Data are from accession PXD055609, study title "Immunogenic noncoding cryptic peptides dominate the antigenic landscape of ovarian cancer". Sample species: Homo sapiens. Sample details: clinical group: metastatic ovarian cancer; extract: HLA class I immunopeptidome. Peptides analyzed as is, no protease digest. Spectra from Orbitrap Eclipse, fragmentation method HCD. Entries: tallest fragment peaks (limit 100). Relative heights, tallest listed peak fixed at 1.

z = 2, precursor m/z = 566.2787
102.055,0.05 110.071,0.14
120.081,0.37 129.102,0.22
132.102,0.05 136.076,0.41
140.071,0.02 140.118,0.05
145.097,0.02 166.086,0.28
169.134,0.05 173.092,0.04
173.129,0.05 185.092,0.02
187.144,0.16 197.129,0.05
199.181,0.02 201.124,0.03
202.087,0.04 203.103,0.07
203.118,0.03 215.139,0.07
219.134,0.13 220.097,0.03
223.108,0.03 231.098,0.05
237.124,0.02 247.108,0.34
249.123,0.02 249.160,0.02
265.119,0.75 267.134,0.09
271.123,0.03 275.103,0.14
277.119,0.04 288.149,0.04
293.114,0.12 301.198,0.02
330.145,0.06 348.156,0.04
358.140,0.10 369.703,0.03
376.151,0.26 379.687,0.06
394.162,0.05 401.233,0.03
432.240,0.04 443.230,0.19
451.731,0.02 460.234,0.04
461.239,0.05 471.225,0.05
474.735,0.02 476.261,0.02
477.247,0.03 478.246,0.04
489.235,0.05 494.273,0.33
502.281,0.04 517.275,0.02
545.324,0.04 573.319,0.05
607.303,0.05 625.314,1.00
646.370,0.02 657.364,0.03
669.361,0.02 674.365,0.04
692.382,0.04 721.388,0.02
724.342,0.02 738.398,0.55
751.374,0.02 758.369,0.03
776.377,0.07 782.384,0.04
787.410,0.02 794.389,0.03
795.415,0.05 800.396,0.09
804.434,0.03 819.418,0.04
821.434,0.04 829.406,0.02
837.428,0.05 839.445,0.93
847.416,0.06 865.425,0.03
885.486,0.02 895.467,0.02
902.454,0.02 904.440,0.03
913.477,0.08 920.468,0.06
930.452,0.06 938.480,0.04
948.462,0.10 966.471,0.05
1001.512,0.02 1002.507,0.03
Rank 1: EYTLMRATF 99%
Modifications: none
Monoisotopic mass: 1130.5430 Da
Precursor mass error: -0.2 ppm
Matched intensity: 68%
Backbone bonds with an ion: 8 of 8
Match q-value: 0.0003
Taxon: Homo sapiens
Precursor neutral mass: 1130.543 Da
Assignments:
- 102.06: a1
- 120.08: immonium F
- 136.08: immonium Y
- 145.10: int(AT-CO)
- 166.09: y1
- 173.09: int(AT)
- 187.14: int(TL-CO)
- 197.13: int(TL-H2O)
- 215.14: int(TL)
- 249.12: y2-H2O
- 265.12: a2
- 267.13: y2
- 275.10: b2-H2O
- 288.15: int(MR)
- 293.11: b2
- 369.70: y6^2
- 376.15: b3-H2O
- 394.16: b3
- 401.23: int(LMR)
- 460.23: int(MRAT)
- 474.74: b8-H2O^2
- 476.26: y4-H2O
- 477.25: y4-NH3
- 489.24: b4-H2O
- 494.27: y4
- 502.28: int(TLMR)
- 607.30: y5-H2O
- 625.31: y5
- 738.40: y6
- 776.38: b6-H2O
- 794.39: b6
- 821.43: y7-H2O
- 837.43: a7
- 839.45: y7
- 847.42: b7-H2O
- 865.43: b7
- 938.48: a8
- 948.46: b8-H2O
- 966.47: b8
- 1002.51: y8